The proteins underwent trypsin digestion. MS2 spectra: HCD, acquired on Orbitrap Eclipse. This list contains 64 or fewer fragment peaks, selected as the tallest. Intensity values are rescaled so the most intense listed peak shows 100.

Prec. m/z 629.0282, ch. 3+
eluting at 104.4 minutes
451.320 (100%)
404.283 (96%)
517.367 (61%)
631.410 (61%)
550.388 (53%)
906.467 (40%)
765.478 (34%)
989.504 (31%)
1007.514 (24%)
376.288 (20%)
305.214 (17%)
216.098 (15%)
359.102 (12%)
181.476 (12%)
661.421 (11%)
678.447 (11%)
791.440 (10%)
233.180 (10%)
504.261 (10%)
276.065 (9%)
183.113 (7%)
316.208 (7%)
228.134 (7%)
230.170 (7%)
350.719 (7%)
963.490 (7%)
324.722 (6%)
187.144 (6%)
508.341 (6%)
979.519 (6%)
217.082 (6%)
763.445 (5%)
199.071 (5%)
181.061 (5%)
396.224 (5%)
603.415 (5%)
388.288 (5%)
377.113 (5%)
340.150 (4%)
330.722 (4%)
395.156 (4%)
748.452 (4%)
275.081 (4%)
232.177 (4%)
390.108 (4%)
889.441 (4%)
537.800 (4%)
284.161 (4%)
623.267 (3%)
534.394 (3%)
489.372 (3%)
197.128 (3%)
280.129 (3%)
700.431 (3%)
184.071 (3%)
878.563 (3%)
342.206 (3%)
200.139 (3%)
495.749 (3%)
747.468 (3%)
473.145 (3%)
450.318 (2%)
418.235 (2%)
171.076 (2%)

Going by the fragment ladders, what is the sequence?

The neutral mass is 1884.063 Da for the 3+ precursor at m/z 629.0282.

For the y series, read from the C-terminus and start from water plus a proton (19.018):
y1 451.320: +432.302 = K(+304.21)
y2 550.388: +99.068 = V
y3 678.447: +128.059 = Q
y4 765.478: +87.031 = S
y5 878.563: +113.085 = L/I
Remaining mass between the last y ion and MH+: 1006.51 = an open gap

b ions in order from the N-terminus, measured from a proton (1.007):
b1 404.283: +403.276 = V with the terminal +304.21
b2 517.367: +113.084 = L/I
b3 631.410: +114.043 = N
b4 791.440: +160.030 = C(+57.02)
b5 906.467: +115.027 = D
b6 1007.514: +101.047 = T

With a calculated mass of 1884.064 Da, (+304.21)-VLNC(+57.02)DTISQVK(+304.21) is the matched peptide. The ladders do not distinguish L from I.

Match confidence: 0.99
Peak annotations: 451.320 is y1 +K(+304.21); 550.388 is y2 +V; 678.447 is y3 +Q; 765.478 is y4 +S; 878.563 is y5 +I; 404.283 is b1 +(+304.21)-V; 517.367 is b2 +L; 631.410 is b3 +N; 791.440 is b4 +C(+57.02); 906.467 is b5 +D; 1007.514 is b6 +T; 661.421 is y3-17; 747.468 is y4-18; 748.452 is y4-17; 889.441 is b5-17; 989.504 is b6-18; 376.288 is a1; 489.372 is a2; 603.415 is a3; 763.445 is a4; 979.519 is a6; 199.071 is int DT-18; 200.139 is int LN-28; 216.098 is int SQ; 217.082 is int DT; 228.134 is int LN; 275.081 is int NC(+57.02); 276.065 is int C(+57.02)D; 359.102 is int C(+57.02)DT-18; 377.113 is int C(+57.02)DT; 390.108 is int NC(+57.02)D; 305.214 is cleaved tag